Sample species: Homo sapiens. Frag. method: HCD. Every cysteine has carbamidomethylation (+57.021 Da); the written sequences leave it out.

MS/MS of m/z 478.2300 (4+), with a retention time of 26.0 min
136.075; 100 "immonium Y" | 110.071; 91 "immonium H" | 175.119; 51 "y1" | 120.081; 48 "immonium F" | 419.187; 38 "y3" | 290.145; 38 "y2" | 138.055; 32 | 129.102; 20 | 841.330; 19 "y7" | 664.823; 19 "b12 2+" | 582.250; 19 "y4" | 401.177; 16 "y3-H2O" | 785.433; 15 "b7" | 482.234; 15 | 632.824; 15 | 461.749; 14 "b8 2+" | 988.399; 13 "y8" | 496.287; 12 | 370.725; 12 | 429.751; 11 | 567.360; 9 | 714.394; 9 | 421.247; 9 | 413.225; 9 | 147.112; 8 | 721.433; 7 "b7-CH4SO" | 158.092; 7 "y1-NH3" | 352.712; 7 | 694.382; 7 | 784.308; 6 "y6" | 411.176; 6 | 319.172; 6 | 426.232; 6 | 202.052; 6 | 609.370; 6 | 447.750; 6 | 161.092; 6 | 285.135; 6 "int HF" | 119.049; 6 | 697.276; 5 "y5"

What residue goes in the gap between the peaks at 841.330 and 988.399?
A gap of 147.069 fits phenylalanine (F), residue mass 147.068.

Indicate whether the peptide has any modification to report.
Yes. Mods: oxidation on M2.

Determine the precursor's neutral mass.
Neutral mass: 1908.891 Da; formula: (m/z − 1.00728) × 4.

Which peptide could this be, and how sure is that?
AM[Oxidation]SRPIIHFGSDYEDR
Confidence: good

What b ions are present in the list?
b7, b8 and b12.